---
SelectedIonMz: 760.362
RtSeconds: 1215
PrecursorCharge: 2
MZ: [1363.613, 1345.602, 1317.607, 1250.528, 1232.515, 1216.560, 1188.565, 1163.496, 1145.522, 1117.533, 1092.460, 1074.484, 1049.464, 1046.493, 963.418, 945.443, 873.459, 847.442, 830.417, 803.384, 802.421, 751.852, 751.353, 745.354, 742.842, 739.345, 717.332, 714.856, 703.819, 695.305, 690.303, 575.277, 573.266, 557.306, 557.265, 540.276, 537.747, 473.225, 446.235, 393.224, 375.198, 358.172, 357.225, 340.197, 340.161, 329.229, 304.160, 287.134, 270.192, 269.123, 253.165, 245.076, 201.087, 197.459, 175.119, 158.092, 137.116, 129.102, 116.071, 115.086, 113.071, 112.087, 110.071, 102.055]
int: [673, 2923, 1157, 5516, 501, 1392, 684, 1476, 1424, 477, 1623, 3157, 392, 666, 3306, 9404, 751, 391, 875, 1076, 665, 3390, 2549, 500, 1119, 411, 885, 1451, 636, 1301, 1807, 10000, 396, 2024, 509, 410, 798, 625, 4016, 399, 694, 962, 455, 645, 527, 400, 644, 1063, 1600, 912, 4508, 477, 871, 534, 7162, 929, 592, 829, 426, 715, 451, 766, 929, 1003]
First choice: LRSAEC(cam)IDEAAER
Confidence: high
Next best: none
Modified residues: carbamidomethylation on C6
Molecular formula: C60H102N20O24S
Monoisotopic mass: 1518.7097 Da
Cleavages seen: 12 of 12
Species: Homo sapiens
Precursor neutral mass: 1518.709 Da
Order not fixed by the main ion series: none
Marked peaks: y1 175.119; y2 304.160; y3 375.198; y4 446.235; y5 575.277; y6 690.303; y7 803.384; y8 963.418; y9 1092.460; y10 1163.496; y11 1250.528; y12++ 703.819; b2 270.192; b3 357.225; b5 557.306; b6 717.332; b7 830.417; b8 945.443; b8++ 473.225; b9 1074.484; b9++ 537.747; b10 1145.522; b10++ 573.266; b11 1216.560; b12 1345.602; y1-NH3 158.092; y2-NH3 287.134; y3-NH3 358.172; y5-H2O 557.265; y11-H2O 1232.515; y12-NH3++ 695.305; b2-NH3 253.165; b3-NH3 340.197; b5-NH3 540.276; a3 329.229; a7 802.421; a9 1046.493; a10 1117.533; a11 1188.565; a12 1317.607; precursor-H2O++ 751.353; precursor-NH3++ 751.852; internal AE 201.087; internal DE 245.076; immonium E 102.055; immonium R-NH3 112.087

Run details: Sample origin: Homo sapiens. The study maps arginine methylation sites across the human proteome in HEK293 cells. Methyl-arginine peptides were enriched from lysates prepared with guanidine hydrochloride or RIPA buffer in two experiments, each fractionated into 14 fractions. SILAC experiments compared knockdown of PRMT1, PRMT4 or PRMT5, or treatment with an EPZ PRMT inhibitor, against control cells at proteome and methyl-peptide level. Sample details: strain: HEK293; material: cells; extract: total proteome; method: SILAC labelling; fraction: 06. The proteins had been digested by trypsin. For these spectra the fragmentation method was HCD.